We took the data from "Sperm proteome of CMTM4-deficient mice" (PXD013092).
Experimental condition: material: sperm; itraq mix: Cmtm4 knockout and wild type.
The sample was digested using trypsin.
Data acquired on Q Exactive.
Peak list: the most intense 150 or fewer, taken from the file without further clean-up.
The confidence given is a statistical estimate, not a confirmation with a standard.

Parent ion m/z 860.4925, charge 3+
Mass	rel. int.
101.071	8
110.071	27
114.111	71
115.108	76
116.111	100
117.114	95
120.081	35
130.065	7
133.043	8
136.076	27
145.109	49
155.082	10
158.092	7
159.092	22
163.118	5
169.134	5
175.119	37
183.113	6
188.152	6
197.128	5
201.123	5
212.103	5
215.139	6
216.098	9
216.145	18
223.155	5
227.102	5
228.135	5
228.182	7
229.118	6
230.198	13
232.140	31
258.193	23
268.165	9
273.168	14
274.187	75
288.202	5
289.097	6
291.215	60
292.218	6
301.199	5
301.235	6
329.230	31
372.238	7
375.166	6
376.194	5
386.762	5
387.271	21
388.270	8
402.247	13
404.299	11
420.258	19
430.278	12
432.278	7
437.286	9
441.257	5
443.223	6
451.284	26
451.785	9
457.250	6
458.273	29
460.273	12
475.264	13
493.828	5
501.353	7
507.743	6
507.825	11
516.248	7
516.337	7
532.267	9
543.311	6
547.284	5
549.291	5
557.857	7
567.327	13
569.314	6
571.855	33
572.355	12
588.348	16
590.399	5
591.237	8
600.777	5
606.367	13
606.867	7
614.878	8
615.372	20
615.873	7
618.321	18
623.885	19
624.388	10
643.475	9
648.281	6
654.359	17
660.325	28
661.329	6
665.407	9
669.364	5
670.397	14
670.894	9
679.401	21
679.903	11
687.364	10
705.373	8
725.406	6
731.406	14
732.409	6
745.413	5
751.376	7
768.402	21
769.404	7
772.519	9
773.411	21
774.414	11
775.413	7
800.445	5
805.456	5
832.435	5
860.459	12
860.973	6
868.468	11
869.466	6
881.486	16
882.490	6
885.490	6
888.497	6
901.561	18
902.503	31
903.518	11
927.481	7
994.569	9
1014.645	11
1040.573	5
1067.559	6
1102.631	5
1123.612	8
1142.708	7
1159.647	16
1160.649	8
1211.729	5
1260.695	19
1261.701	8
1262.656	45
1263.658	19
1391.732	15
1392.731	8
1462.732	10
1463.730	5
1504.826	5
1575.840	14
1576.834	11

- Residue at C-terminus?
  It is lysine (K).

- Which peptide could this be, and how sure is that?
  (itraq4)-LIK(itraq4)EELQSQVELLNSFEK(itraq4) - 99%

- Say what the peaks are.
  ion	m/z
tag reporter	116.111
tag reporter	117.114
tag reporter	115.108
y1-NH3	274.187
tag reporter	114.111
y1	291.215
tag ion	145.109
Imm-F	120.081
b7²⁺	571.855
b5²⁺	451.284
b1	258.193
b9²⁺	679.401
y5	768.402
b8²⁺	615.372
y2	420.258
b5	901.561
y4	654.359
y6	881.486
b9-H2O²⁺	670.397
a1	230.198
y2-H2O	402.247
b8-H2O²⁺	606.367
y3	567.327
b7²⁺+i	572.355
b6	1014.645
b6²⁺	507.825
b9²⁺+i	679.903
b4	772.519
b9-H2O²⁺+i	670.894
b5²⁺+i	451.785
y7	994.569
b3	643.475
Imm-Q	101.071
y8	1123.612
y5+i	769.404
b7	1142.708
b8-H2O²⁺+i	606.867
b8²⁺+i	615.873
y5-NH3	751.376
y6+i	882.490
y1+i	292.218
int QSQV	443.223
b4²⁺	386.762
y5-NH3²⁺	376.194
b8-H2O	1211.729

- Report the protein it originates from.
  Tripeptidyl-peptidase 2 (Tpp2, Q64514), residues 169 to 186 (shared; other genes: 2).

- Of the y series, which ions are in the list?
  y1, y2, y3, y4, y5, y6, y7 and y8.